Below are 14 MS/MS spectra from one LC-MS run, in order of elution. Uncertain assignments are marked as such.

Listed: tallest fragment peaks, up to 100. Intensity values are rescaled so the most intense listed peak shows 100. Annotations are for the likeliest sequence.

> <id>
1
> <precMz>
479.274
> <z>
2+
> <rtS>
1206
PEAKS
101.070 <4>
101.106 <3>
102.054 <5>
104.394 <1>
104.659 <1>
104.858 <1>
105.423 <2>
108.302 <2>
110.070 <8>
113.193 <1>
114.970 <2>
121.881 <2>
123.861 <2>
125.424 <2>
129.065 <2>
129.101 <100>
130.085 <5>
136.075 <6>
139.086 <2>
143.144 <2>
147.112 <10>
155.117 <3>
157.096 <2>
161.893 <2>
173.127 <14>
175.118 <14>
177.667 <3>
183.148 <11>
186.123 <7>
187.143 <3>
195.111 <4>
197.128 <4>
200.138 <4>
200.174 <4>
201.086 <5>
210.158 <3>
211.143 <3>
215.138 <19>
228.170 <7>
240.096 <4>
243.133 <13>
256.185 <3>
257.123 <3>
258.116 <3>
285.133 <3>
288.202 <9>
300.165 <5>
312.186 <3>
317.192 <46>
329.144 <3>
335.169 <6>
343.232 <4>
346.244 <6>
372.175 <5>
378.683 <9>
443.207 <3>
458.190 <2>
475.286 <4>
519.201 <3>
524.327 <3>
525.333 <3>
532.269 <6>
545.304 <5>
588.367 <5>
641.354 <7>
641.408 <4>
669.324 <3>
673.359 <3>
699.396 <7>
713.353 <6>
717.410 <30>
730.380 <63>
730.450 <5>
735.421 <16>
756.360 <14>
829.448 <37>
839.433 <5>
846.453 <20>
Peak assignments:
ion	m/z
y2	317.192
y4	545.304
y5	673.359
y6	730.380
y7	829.448
b2	228.170
b6	641.354
y1-NH3	186.123
y2-NH3	300.165
y6-NH3	713.353
b2-H2O	210.158
b2-NH3	211.143
a1	101.106
a2	200.174
imm. Q	101.070
ID: KVGQIDNR(+28.03)
ID confidence: 75%

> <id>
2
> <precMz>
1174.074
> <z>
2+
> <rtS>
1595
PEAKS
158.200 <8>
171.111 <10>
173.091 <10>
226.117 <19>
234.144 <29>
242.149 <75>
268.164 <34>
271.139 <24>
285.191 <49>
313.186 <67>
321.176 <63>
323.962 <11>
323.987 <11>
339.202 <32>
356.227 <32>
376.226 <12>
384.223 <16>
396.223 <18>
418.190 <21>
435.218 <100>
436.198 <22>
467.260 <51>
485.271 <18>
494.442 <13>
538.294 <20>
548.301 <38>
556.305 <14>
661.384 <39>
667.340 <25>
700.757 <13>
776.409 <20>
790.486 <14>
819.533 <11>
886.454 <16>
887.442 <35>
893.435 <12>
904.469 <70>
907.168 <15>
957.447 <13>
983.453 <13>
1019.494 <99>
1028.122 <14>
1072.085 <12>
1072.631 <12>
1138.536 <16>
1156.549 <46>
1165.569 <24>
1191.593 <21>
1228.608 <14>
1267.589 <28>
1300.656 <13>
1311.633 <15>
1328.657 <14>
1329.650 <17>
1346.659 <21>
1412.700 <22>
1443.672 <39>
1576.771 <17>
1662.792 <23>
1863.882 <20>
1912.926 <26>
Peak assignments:
ion	m/z
y2	234.144
y3	321.176
y4	435.218
y5	548.301
y6	661.384
y7	776.409
y8	904.469
y9	1019.494
y10	1156.549
y12	1412.700
y14	1662.792
b3	242.149
b4	313.186
b5	384.223
b6	485.271
b7	556.305
b12	1191.593
b13	1328.657
b14	1443.672
b18	1912.926
y4-NH3	418.190
y8-H2O	886.454
y8-NH3	887.442
y10-H2O	1138.536
y11-NH3	1267.589
b6-H2O	467.260
b7-H2O	538.294
b8-H2O	667.340
b13-NH3	1311.633
a4	285.191
a5	356.227
a13	1300.656
precursor-NH3²⁺	1165.569
int(GL)	171.111
int(AT)	173.091
b13 13C	1329.650
ID: AGLAATAESYKQHN(+0.98)QDLINSSK
ID confidence: 99%
Cleavages seen: 16 of 21

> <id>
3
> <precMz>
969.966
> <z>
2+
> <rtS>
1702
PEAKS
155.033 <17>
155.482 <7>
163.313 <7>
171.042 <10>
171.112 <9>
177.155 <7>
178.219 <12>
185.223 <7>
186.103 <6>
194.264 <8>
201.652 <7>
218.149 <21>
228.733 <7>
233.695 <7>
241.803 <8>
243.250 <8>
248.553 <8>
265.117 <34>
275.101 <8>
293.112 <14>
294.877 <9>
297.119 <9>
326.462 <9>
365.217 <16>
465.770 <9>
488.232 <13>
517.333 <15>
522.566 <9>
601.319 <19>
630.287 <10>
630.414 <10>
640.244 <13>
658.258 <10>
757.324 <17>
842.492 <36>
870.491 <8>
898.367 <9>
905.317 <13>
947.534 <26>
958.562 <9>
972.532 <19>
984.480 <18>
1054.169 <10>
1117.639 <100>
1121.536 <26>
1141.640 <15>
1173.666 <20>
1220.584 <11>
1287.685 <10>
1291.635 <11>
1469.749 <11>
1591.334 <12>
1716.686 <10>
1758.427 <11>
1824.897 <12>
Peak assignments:
ion	m/z
y2	218.149
y3	365.217
y9	984.480
y10	1121.536
y12	1291.635
b2	293.112
b2-H2O	275.101
b6-H2O	630.287
a2	265.117
ID: EYIGNAAVHGQM(+31.99)ATVFAK
ID confidence: 35%

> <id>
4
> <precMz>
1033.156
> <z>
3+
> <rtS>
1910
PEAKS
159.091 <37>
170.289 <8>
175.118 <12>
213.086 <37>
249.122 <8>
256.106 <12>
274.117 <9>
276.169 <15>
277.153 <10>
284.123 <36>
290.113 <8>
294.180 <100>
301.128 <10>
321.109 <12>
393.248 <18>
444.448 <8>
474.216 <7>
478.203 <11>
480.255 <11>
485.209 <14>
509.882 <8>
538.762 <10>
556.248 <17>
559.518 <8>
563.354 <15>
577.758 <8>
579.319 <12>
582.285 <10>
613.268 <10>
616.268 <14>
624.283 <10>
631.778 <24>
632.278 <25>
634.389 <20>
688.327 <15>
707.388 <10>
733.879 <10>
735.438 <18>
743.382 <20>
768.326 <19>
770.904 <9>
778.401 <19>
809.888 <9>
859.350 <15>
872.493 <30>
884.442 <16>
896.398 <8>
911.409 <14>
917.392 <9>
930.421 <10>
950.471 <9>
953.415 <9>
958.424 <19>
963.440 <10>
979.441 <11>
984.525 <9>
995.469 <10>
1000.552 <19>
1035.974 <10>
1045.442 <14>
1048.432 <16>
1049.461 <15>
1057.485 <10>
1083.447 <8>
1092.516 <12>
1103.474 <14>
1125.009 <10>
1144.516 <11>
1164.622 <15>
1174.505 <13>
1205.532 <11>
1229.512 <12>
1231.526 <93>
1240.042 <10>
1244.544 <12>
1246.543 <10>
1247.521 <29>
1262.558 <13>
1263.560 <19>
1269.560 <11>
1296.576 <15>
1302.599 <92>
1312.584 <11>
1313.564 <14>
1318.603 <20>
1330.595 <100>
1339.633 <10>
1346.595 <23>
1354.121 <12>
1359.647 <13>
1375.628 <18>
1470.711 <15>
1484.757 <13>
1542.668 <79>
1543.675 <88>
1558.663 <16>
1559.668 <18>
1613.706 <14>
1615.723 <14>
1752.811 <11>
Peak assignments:
ion	m/z
y2	294.180
y3	393.248
y5	563.354
y6	634.389
y7	735.438
y8	872.493
y9	1000.552
y13	1484.757
y14²⁺	778.401
y16²⁺	884.442
b2	274.117
b10	1103.474
b11	1174.505
b12	1231.526
b12²⁺	616.268
b13	1330.595
b15	1542.668
b16	1613.706
b20²⁺	1049.461
b25²⁺	1296.576
y2-H2O	276.169
y2-NH3	277.153
y13-H2O²⁺	733.879
b2-H2O	256.106
b13-H2O	1312.584
b13-NH3	1313.564
a13	1302.599
int(PD)	213.086
int(PDA)	284.123
int(H(+15.99)F)	301.128
int(PSH(+15.99)F)	485.209
int(PSH(+15.99)FQ)	613.268
imm. W	159.091
b15 13C	1543.675
ID: WSVSGDREDAAGVPDAPSH(+15.99)FQHTAGLVFK
ID confidence: 50%
Could also be: WSVSGDREDAAGVPDAP(+15.99)SHFQHTAGLVFK - 20%
The site of the modification is ambiguous.

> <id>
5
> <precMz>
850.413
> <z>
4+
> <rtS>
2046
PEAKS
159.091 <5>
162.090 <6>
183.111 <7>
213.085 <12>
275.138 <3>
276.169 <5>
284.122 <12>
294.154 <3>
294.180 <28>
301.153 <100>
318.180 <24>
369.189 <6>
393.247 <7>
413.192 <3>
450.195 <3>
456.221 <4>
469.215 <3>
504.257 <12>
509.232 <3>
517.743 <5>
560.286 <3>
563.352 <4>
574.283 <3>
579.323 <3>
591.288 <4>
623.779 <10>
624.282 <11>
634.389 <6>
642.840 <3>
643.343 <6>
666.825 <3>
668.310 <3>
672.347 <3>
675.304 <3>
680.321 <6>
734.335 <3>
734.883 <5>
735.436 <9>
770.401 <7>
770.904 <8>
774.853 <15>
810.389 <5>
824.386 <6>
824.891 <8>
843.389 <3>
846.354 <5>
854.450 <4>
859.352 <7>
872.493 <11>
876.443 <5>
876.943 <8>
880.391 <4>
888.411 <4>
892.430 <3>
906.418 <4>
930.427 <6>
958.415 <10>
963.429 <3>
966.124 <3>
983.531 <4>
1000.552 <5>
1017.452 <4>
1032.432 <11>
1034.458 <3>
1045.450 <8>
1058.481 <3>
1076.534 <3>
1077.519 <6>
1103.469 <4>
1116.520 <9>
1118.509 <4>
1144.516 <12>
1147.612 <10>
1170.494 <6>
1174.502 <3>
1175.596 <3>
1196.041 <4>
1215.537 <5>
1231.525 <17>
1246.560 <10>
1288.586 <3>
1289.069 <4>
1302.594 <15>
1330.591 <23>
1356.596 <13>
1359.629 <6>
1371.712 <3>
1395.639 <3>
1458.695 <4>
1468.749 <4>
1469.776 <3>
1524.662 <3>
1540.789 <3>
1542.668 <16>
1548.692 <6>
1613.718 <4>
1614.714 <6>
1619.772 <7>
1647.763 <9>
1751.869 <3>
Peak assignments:
ion	m/z
y2	294.180
y3	393.247
y5	563.352
y6	634.389
y7	735.436
y8	872.493
y9	1000.552
y10	1147.612
y11²⁺	642.840
y12	1371.712
y13	1468.749
y13²⁺	734.883
y14²⁺	770.401
y16	1751.869
y16²⁺	876.443
b2	318.180
b3	504.257
b4	591.288
b11²⁺	675.304
b14	1548.692
b14²⁺	774.853
b15	1647.763
b15²⁺	824.386
b17²⁺	930.427
y2-H2O	276.169
y9-NH3	983.531
b2-NH3	301.153
b5-H2O	672.347
a1	162.090
a15	1619.772
int(PD)	213.085
int(PDA)	284.122
int(HFQ)	413.192
int(PSHF)	469.215
int(PSHFQH)	734.335
imm. W	159.091
y14²⁺ 13C	770.904
b15²⁺ 13C	824.891
y16²⁺ 13C	876.943
ID: (+26.02)-YKWSVSGDREDAAGVPDAPSHFQHTAGLVFK
ID confidence: 85%
Cleavages seen: 18 of 30

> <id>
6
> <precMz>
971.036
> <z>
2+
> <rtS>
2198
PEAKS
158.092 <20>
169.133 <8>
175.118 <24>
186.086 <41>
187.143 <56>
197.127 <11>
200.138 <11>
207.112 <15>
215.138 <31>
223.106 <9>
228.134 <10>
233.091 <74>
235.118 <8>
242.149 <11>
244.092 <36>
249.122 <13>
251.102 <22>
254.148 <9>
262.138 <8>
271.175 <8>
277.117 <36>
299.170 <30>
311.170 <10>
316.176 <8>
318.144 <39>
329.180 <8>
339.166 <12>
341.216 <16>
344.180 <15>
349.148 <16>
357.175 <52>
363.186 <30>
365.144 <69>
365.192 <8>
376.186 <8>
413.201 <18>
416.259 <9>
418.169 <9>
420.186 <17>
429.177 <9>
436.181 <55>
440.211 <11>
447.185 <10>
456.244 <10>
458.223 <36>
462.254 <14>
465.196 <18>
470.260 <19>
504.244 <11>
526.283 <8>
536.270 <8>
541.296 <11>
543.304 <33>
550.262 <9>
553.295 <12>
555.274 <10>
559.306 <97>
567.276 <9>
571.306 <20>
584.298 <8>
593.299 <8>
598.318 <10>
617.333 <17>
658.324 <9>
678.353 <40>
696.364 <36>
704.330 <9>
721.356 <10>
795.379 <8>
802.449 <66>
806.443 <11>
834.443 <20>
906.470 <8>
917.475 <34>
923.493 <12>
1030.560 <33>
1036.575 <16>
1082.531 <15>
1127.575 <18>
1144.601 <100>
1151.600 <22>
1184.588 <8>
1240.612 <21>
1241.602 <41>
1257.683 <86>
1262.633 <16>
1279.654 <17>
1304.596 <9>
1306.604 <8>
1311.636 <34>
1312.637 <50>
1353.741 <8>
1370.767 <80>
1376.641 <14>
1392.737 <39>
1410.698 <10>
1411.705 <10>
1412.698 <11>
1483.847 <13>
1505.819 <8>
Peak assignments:
ion	m/z
y1	175.118
y4	416.259
y6	617.333
y7	802.449
y8	917.475
y9	1030.560
y10	1144.601
y11	1257.683
y12	1370.767
y13	1483.847
b2	215.138
b3	344.180
b4	458.223
b5	571.306
b15²⁺	834.443
y1-NH3	158.092
y10-NH3	1127.575
y12-NH3	1353.741
b2-H2O	197.127
b4-H2O	440.211
b5-H2O	553.295
a2	187.143
int(AAV)	242.149
int(IEN-H2O)	339.166
int(NIL)	341.216
int(IEN)	357.175
int(INLD)	456.244
int(IENI)	470.260
ID: TIENILINLDK(+57.02)SNAAVR
ID confidence: 90%
Cleavages seen: 13 of 16

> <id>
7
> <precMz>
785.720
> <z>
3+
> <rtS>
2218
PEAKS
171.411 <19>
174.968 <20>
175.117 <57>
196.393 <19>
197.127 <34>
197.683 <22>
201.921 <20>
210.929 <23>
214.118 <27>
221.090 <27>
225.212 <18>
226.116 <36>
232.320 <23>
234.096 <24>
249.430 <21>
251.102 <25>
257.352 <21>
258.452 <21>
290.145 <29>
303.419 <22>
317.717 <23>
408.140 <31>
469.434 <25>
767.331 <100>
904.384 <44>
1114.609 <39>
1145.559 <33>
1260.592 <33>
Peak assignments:
ion	m/z
y1	175.117
y2	290.145
y7	904.384
y9	1145.559
y10	1260.592
b2	221.090
int(DYE)	408.140
ID: GYKDYELIIDKLTHASW(+31.99)DR
ID confidence: 35%

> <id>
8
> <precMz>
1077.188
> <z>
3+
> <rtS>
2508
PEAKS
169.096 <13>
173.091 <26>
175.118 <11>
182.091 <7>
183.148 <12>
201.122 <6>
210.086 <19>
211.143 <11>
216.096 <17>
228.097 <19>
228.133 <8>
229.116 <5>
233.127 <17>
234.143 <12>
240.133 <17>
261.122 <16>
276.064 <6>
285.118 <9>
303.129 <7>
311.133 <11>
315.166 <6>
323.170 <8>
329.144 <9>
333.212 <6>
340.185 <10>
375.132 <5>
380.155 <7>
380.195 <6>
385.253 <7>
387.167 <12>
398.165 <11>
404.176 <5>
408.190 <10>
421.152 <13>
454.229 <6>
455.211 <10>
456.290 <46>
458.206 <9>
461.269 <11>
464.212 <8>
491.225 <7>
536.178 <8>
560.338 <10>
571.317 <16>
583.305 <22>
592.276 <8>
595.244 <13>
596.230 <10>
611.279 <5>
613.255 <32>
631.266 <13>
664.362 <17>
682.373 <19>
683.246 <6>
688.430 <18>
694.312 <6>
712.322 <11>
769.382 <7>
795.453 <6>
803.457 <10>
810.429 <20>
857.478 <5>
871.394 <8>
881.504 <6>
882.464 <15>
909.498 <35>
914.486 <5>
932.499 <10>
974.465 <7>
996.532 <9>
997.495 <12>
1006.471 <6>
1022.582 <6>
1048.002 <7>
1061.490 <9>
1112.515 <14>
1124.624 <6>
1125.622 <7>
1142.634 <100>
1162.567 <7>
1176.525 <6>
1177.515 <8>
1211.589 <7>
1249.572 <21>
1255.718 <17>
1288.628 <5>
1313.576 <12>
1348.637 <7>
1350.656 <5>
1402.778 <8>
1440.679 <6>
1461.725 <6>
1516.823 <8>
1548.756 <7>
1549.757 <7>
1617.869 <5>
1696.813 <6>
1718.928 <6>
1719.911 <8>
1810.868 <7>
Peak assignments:
ion	m/z
y2	234.143
y3	333.212
y4	461.269
y5	560.338
y6	688.430
y7	803.457
y8	932.499
y10	1142.634
y11	1255.718
y12	1402.778
y13	1516.823
y14	1617.869
y15	1718.928
b2	228.097
b3	329.144
b6	631.266
y8-H2O	914.486
y10-H2O	1124.624
y27-H2O²⁺	1549.757
b2-H2O	210.086
b3-H2O	311.133
b4-H2O	398.165
b6-H2O	613.255
b7-H2O	712.322
int(NTS-H2O)	285.118
int(NTS)	303.129
int(NTV)	315.166
int(PLE)	340.185
int(VDC(+57.02))	375.132
int(TSNT)	404.176
int(PYF)	408.190
int(C(+57.02)PY)	421.152
int(PLED)	455.211
int(FTTN)	464.212
int(DC(+57.02)PY)	536.178
int(PLEDK)	583.305
int(PLEDKV)	682.373
y10-H2O 13C	1125.622
ID: (+42.01)-ANTSNTVVDC(+57.02)PYFTTNFIPLEDKVQVSK
ID confidence: 85%
Cleavages seen: 16 of 27

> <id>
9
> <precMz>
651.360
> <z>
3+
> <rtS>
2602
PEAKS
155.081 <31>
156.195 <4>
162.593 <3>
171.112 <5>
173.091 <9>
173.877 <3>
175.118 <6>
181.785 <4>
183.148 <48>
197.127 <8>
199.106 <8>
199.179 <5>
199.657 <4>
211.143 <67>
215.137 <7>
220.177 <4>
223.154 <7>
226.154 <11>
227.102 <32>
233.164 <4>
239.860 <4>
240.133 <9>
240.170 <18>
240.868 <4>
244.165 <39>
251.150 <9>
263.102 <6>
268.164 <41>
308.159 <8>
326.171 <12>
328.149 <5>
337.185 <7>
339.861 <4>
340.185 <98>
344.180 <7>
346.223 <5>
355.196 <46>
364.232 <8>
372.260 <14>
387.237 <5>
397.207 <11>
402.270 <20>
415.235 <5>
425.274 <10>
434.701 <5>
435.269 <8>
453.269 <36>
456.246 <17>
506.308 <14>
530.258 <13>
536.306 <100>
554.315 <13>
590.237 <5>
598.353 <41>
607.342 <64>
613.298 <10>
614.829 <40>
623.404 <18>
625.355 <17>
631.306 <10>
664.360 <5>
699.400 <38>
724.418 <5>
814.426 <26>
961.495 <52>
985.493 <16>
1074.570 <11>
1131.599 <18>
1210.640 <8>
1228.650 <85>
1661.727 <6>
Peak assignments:
ion	m/z
y2	244.165
y3	372.260
y5	598.353
y6	699.400
y7	814.426
y8	961.495
y9	1074.570
y10	1131.599
y11	1228.650
y11²⁺	614.829
y12²⁺	664.360
b2	211.143
b3	340.185
b4	453.269
b5	554.315
b6	625.355
b7	724.418
y2-H2O	226.154
y11-H2O	1210.640
b5-H2O	536.306
b6-H2O	607.342
a2	183.148
a4	425.274
int(PG)	155.081
int(AV)	171.112
int(TA)	173.091
int(VP)	197.127
int(TP)	199.106
int(LT)	215.137
int(PE)	227.102
int(FD)	263.102
int(AVP)	268.164
int(ELT-H2O)	326.171
int(TPE)	328.149
int(PEK-H2O)	337.185
int(ELT)	344.180
int(PEK)	355.196
int(PGIF)	415.235
int(TPEK)	456.246
int(PGIFD)	530.258
int(PGIFDT)	631.306
ID: (+26.02)-IAELTAVPGIFDTPEKPK
ID confidence: 90%
Cleavages seen: 14 of 17

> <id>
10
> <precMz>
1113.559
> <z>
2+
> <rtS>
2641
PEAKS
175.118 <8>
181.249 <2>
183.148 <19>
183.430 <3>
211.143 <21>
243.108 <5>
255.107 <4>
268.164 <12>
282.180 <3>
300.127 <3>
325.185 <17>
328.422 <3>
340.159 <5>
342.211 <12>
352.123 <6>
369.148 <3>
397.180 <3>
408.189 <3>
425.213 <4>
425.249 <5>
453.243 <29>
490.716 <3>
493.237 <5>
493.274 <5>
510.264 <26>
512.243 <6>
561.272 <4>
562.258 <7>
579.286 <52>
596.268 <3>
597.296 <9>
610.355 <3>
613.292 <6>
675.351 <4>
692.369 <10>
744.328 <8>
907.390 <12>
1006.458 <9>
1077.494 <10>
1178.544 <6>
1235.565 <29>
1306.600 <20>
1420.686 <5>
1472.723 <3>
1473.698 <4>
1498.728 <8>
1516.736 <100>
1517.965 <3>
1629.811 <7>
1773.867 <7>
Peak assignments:
ion	m/z
y1	175.118
y3	425.213
y4	512.243
y5	613.292
y6	744.328
y7	907.390
y8	1006.458
y9	1077.494
y10	1178.544
y11	1235.565
y12	1306.600
y14	1516.736
y15	1629.811
y17	1773.867
b2	211.143
b3	268.164
b4	325.185
b5	453.243
b6	510.264
b7	597.296
y3-NH3	408.189
y5-NH3	596.268
y14-H2O	1498.728
b6-NH3	493.237
b7-H2O	579.286
b8-H2O	692.369
a2	183.148
a5	425.249
int(GGQ)	243.108
int(PLA)	282.180
int(GGQG)	300.127
ID: (+26.02)-LAGGQGSLPLAGTAVYMTSYSR
ID confidence: 90%
Cleavages seen: 18 of 21

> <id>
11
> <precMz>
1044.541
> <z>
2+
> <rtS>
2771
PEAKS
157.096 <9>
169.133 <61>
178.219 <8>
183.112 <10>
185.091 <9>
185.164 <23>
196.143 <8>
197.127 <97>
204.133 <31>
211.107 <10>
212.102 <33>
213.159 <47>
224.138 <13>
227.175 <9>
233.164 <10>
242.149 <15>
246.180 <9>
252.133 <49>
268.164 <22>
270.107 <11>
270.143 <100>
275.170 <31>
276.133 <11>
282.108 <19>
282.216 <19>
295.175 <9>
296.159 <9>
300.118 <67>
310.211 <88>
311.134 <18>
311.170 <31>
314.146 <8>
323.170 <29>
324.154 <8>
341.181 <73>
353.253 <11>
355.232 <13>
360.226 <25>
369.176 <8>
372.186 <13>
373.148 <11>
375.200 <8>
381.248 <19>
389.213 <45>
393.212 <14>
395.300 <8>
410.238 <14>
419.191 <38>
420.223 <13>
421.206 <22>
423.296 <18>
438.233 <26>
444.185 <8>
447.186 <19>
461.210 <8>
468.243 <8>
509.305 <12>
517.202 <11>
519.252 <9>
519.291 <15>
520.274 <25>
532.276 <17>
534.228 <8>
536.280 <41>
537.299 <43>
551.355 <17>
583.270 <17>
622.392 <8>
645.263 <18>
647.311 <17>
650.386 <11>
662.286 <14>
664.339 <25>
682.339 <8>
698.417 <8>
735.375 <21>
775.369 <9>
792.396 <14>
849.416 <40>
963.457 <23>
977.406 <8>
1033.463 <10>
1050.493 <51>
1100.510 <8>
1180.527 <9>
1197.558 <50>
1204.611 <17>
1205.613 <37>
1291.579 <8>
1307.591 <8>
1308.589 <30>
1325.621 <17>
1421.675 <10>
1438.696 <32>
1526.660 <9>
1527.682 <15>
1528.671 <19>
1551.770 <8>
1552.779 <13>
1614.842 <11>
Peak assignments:
ion	m/z
y2	204.133
y3	275.170
y4	389.213
y5	536.280
y6	664.339
y7	735.375
y8	792.396
y9	849.416
y10	963.457
y11	1050.493
y12	1197.558
y13	1325.621
y14	1438.696
b2	270.143
b3	341.181
b4	438.233
b5	537.299
b6	650.386
y4-NH3	372.186
y5-NH3	519.252
y6-NH3	647.311
y8-NH3	775.369
y11-NH3	1033.463
y12-NH3	1180.527
y13-NH3	1308.589
y14-NH3	1421.675
b2-H2O	252.133
b3-H2O	323.170
b3-NH3	324.154
b4-H2O	420.223
b4-NH3	421.206
b5-H2O	519.291
b5-NH3	520.274
a2	242.149
a4	410.238
a5	509.305
a6	622.392
int(PV-CO)	169.133
int(VI-CO)	185.164
int(PV)	197.127
int(VI)	213.159
int(II)	227.175
int(APV)	268.164
int(QF)	276.133
int(PVI)	310.211
int(GGAQ)	314.146
int(IIQ)	355.232
int(APVI)	381.248
int(PVII)	423.296
int(AQFN)	461.210
int(PVIIQ)	551.355
int(PVIIQF)	698.417
ID: (+42.01)-LNAPVIIQFSNGGAQFNAGK
ID confidence: 45%

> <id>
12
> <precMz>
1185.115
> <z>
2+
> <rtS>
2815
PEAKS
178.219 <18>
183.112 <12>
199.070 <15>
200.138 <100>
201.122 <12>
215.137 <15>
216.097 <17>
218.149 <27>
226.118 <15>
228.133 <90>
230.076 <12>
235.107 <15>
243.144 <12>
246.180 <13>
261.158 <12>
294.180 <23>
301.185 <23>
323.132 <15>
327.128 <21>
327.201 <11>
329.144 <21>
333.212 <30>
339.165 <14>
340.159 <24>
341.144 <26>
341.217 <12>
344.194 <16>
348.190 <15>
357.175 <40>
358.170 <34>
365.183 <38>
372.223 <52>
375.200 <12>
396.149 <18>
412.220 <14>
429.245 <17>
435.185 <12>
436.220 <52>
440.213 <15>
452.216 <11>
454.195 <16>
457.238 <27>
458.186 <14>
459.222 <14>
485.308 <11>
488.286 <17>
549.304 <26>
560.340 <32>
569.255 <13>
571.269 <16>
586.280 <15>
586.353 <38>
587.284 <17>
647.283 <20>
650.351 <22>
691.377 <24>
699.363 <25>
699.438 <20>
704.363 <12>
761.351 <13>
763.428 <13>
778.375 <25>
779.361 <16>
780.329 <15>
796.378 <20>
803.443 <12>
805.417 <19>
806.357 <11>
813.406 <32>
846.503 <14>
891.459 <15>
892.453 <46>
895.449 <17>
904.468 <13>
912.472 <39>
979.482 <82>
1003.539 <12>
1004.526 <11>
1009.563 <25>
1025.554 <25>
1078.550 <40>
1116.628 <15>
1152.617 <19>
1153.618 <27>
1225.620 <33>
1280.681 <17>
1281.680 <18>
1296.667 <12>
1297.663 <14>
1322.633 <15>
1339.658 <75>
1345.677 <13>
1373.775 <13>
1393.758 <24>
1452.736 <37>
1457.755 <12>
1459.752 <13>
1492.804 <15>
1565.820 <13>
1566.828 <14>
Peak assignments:
ion	m/z
y2	218.149
y3	365.183
y4	436.220
y5	549.304
y6	650.351
y7	763.428
y12	1457.755
b2	243.144
b3	358.170
b4	457.238
b5	586.280
b6	699.363
b7	813.406
b8	912.472
b9	1025.554
b10	1153.618
b11	1296.667
y2-H2O	200.138
y2-NH3	201.122
y3-CH4SO	301.185
y4-CH4SO	372.223
y5-CH4SO	485.308
y6-CH4SO	586.353
y7-CH4SO	699.438
y8-CH4SO	846.503
y9-CH4SO	1009.563
y10-CH4SO	1152.617
y11-CH4SO	1280.681
y12-CH4SO	1393.758
b2-NH3	226.118
b3-H2O	340.159
b3-NH3	341.144
b4-NH3	440.213
b5-NH3	569.255
b7-NH3	796.378
b8-NH3	895.449
a4	429.245
int(LNV)	327.201
int(NDV)	329.144
int(ELN-H2O)	339.165
int(VLQ)	341.217
int(ELN)	357.175
int(QE(+14.02)Y)	435.185
int(E(+14.02)YF)	454.195
int(NDVE)	458.186
y11-CH4SO 13C	1281.680
b11 13C	1297.663
ID: KNDVELNVLQE(+14.02)YFLTIAM(+15.99)AK
ID confidence: 90%
Cleavages seen: 16 of 19

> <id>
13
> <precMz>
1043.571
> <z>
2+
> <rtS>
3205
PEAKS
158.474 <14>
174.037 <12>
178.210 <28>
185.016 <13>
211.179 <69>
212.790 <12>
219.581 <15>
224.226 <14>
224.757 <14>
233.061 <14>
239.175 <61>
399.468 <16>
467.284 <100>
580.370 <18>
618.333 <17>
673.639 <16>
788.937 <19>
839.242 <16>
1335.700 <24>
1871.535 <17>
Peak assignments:
ion	m/z
b2	239.175
b4	467.284
b5	580.370
a2	211.179
ID: (+26.02)-VILDIATGTGDLAILM(+15.99)AQTK
ID confidence: 40%

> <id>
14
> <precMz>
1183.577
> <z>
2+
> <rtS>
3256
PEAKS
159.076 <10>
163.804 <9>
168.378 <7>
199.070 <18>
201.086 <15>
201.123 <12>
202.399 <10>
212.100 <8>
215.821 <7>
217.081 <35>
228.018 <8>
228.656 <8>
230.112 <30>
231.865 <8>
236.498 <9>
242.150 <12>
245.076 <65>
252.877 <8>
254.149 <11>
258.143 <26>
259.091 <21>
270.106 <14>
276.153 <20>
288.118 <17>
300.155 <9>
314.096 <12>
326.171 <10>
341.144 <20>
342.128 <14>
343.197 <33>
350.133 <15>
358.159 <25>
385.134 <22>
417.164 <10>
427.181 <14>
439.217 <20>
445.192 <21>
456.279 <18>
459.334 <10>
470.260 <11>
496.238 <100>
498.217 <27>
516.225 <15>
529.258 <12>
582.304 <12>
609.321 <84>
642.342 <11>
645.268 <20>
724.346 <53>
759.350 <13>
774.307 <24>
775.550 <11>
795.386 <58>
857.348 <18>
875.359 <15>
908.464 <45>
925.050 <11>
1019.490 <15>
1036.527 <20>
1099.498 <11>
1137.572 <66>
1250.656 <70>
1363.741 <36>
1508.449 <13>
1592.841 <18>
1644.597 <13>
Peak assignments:
ion	m/z
y2	276.153
y3	439.217
y4	496.238
y5	609.321
y6	724.346
y7	795.386
y8	908.464
y9	1036.527
y10	1137.572
y11	1250.656
y12	1363.741
y14	1592.841
b2	245.076
b3	358.159
b4	445.192
b5	516.225
b6	645.268
b7	774.307
b8	875.359
y2-H2O	258.143
y9-NH3	1019.490
b4-H2O	427.181
b5-H2O	498.217
b8-H2O	857.348
a2	217.081
int(SA)	159.076
int(AE)	201.086
int(LS)	201.123
int(TQ-H2O)	212.100
int(TQ)	230.112
int(QI)	242.150
int(EE)	259.091
int(SAE-H2O)	270.106
int(SAE)	288.118
int(LAD)	300.155
int(TQI)	343.197
int(GYE)	350.133
int(TQIL)	456.279
ID: N(+0.98)ELSAEETQILTQLADLGYEK
ID confidence: 99%
Cleavages seen: 18 of 20

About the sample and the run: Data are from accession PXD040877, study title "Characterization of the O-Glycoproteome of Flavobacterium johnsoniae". The sample was obtained from Flavobacterium johnsoniae UW101. Sample details: strain: UW101; material: soluble fraction; extract: SDS-PAGE gel bands, trypsin digest. Proteolysis was carried out with trypsin. Instrument = Orbitrap Fusion Lumos.